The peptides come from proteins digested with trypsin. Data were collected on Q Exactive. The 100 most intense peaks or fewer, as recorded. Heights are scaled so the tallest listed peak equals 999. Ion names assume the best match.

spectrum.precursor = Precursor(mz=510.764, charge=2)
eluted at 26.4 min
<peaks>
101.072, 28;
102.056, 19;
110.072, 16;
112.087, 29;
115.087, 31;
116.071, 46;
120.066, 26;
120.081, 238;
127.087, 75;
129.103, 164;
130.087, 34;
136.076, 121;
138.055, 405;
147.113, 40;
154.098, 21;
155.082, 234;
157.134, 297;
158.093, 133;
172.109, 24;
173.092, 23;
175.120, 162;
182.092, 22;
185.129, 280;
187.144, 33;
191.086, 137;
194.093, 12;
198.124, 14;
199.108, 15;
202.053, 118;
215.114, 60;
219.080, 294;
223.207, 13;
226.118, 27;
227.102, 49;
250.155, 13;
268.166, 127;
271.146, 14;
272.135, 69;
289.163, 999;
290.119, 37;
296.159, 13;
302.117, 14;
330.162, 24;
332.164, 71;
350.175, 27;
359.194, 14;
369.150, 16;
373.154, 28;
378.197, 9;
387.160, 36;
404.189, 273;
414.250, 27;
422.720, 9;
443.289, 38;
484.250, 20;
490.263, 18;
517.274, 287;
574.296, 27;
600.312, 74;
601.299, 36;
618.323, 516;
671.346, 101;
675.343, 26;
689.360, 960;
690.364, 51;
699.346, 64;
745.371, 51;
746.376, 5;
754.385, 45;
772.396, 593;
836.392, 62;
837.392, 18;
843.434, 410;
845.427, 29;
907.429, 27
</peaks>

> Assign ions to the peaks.
112.087 -> imm(R-NH3) | 155.082 -> int AT-H2O | 157.134 -> a2 | 158.093 -> y1-NH3 | 173.092 -> int AT | 175.120 -> y1 | 185.129 -> b2 | 191.086 -> int AM[Oxidation]-CO | 215.114 -> y2-NH3 | 219.080 -> int AM[Oxidation] | 268.166 -> b3-CH4SO | 272.135 -> y3-NH3 | 289.163 -> y3 | 290.119 -> int AM[Oxidation]A | 332.164 -> b3 | 387.160 -> y4-NH3 | 404.189 -> y4 | 517.274 -> y5 | 600.312 -> y6-H2O | 601.299 -> y6-NH3 | 618.323 -> y6 | 671.346 -> y7-H2O | 689.360 -> y7 | 690.364 -> y7 isotope | 772.396 -> y8-CH4SO | 836.392 -> y8 | 837.392 -> y8 isotope | 843.434 -> y9-CH4SO | 907.429 -> y9

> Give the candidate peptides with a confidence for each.
IAM[Oxidation]ATLDGGR
Estimated confidence: 0.99

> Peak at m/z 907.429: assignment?
The signal at m/z 907.429 corresponds to y9, namely the last 9 residues (AMATLDGGR), charge 1+.

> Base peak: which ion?
That's y3 at m/z 289.163, in other words the last 3 residues (GGR), charge 1+.